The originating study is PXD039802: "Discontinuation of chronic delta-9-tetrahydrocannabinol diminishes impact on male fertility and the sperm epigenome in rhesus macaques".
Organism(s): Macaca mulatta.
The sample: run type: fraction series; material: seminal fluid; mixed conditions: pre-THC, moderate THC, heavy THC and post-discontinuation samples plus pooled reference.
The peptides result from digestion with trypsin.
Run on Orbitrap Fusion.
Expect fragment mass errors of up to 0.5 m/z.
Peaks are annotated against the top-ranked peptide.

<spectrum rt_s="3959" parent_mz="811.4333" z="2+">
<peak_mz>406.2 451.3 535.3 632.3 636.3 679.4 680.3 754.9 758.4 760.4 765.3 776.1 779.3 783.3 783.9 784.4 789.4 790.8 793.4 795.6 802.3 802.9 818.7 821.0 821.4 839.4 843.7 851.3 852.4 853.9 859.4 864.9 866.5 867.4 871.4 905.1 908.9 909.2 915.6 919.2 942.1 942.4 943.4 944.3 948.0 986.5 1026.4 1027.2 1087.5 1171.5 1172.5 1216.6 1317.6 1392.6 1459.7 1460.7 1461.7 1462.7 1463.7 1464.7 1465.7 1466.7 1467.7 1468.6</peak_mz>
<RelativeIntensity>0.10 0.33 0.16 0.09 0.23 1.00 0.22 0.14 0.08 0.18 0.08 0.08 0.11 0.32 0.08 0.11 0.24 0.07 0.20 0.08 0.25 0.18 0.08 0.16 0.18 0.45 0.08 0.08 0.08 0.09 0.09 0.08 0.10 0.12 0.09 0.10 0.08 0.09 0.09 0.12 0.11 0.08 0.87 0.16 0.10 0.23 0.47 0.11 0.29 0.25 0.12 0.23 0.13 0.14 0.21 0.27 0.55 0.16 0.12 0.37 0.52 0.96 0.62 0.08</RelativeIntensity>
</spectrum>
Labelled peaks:
406.2 → b(1)
451.3 → y(1)
535.3 → b(2)
636.3 → b(3)
679.4 → y(3)
680.3 → y(3) isotope
765.3 → b(4)-H2O
783.3 → b(4)
802.3 → prec-H2O++
821.4 → y(4)-H2O
839.4 → y(4)
943.4 → b(5)
944.3 → b(5) isotope
986.5 → y(5)
1087.5 → y(6)
1171.5 → b(7)
1172.5 → b(7) isotope
1216.6 → y(7)
Possible peptides:
#1 (tmtpro)-TETFC(cam)PMK(tmtpro) 99%
Chemical formula: C59[13C]14H118N12[15N]4O20S2
Calculated monoisotopic mass: 1620.8501 Da
Mass error: +1.2 ppm
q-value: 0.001
Species: Macaca mulatta
Neutral mass: 1620.852 Da